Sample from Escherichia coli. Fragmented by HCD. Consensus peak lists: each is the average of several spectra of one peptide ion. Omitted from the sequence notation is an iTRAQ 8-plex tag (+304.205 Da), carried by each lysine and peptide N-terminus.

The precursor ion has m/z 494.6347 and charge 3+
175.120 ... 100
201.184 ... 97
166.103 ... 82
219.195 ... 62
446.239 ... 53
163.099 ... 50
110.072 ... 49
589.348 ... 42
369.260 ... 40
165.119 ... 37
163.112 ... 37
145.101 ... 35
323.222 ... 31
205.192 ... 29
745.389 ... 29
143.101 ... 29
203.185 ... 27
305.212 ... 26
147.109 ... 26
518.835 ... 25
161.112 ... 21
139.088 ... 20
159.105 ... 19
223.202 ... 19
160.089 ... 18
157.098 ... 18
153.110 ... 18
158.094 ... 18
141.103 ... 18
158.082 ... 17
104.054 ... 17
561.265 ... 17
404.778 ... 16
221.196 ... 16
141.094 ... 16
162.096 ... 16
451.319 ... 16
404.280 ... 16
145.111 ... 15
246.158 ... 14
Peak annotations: y1-NH3 = 158.094, y1 = 175.120, whole tag = 305.212, b1++ = 369.260, b2++ = 404.778, y4 = 446.239, b4++ = 518.835, y5 = 561.265, y7 = 745.389
Best match: KAIDAAER (almost certain, 99%)
Elemental formula: C50[13C]14H112N18[15N]2O19
Matched intensity: 26%
Stretches of unproven order: A5-E7